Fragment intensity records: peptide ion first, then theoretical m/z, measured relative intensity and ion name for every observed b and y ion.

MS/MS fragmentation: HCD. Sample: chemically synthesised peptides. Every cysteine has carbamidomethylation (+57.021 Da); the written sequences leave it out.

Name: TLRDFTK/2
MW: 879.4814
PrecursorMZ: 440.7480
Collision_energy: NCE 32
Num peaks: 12
147.113 100 y1
215.139 13 b2
248.160 32 y2
367.695 4 b6^2
371.240 12 b3
390.224 14 y6^2
395.229 33 y3
486.267 86 b4
633.336 60 b5
666.357 21 y5
734.383 77 b6
779.441 5 y6

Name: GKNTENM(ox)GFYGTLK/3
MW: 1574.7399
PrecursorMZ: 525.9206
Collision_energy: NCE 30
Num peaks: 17
147.113 28 y1
186.124 20 b2
260.197 14 y2
291.168 5 y5^2
300.167 3 b3
322.654 6 b6^2
361.245 7 y3
396.171 8 b7^2
401.214 5 b4
418.266 39 y4
530.257 8 b5
581.329 100 y5
644.300 20 b6
728.398 23 y6
785.419 84 y7
848.357 8 b8
932.455 5 y8

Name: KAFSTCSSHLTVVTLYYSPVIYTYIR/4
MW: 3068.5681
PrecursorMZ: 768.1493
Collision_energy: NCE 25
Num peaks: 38
175.119 7 y1
200.139 4 b2
288.203 3 y2
414.734 3 y6^2
451.266 10 y3
503.724 2 b9^2
507.257 4 b14^3
512.795 100 y8^2
535.287 3 b5
544.952 4 b15^3
552.314 20 y4
556.311 33 y9^2
560.266 4 b10^2
599.306 13 b16^3
610.790 4 b11^2
637.843 2 y10^2
653.661 5 b17^3
660.324 11 b12^2
682.672 19 b18^3
709.858 19 b13^2
715.022 2 b19^3
715.377 62 y5
748.045 3 b20^3
760.382 48 b14^2
763.416 5 y19^3
816.924 62 b15^2
828.461 45 y6
840.094 2 b22^3
879.452 12 y22^3
898.456 82 b16^2
927.530 15 y7
979.988 20 b17^2
1023.504 30 b18^2
1024.583 73 y8
1111.615 24 y9
1121.564 7 b20^2
1274.678 9 y10
1437.741 2 y11

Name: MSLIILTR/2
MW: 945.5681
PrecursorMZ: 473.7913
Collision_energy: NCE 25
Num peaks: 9
175.119 20 y1
219.080 33 b2
332.164 36 b3
389.251 21 y3
445.248 16 b4
502.335 100 y4
615.419 79 y5
728.503 42 y6
815.535 40 y7

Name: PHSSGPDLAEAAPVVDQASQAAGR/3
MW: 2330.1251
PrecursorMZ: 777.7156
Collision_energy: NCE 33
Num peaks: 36
175.119 12 y1
232.140 13 y2
235.119 13 b2
303.178 12 y3
322.151 4 b3
339.646 4 b7^2
374.215 12 y4
396.188 31 b8^2
409.183 3 b4
431.706 29 b9^2
466.204 5 b5
496.228 54 b10^2
502.273 8 y5
531.746 31 b11^2
567.265 7 b12^2
589.305 38 y6
599.812 36 y12^2
615.791 5 b13^2
635.331 5 y13^2
660.342 30 y7
665.325 4 b14^2
678.284 26 b7
772.373 7 b16^2
788.401 38 y8
791.368 32 b8
862.405 23 b9
903.428 58 y9
933.471 3 y19^2
991.448 20 b10
1002.496 53 y10
1062.485 19 b11
1101.565 13 y11
1133.522 49 b12
1198.617 100 y12
1269.655 8 y13
1329.643 5 b14

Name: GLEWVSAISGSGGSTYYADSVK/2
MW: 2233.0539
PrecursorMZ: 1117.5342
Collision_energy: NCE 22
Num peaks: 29
147.113 3 y1
300.155 3 b3
333.213 4 y3
448.240 7 y4
486.235 12 b4
519.277 13 y5
585.303 33 b5
672.335 10 b6
682.341 15 y6
743.372 26 b7
845.404 3 y7
856.456 48 b8
943.488 27 b9
946.452 3 y8
967.960 13 y19^2
1032.481 7 y20^2
1033.484 4 y9
1087.542 16 b11
1090.505 16 y10
1144.563 2 b12
1147.527 33 y11
1234.559 17 y12
1288.617 3 b14
1291.580 55 y13
1378.612 100 y14
1491.696 37 y15
1562.733 15 y16
1649.765 48 y17
1748.834 9 y18

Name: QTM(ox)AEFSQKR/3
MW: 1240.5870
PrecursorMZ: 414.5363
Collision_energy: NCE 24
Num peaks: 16
175.119 8 y1
216.140 1 y3^2
230.114 2 b2
259.656 11 y4^2
303.214 7 y2
333.190 57 y5^2
397.711 31 y6^2
431.272 10 y3
433.230 100 y7^2
506.748 45 y8^2
518.305 22 y4
534.245 1 b9^2
557.271 23 y9^2
665.373 17 y5
794.416 5 y6
865.453 4 y7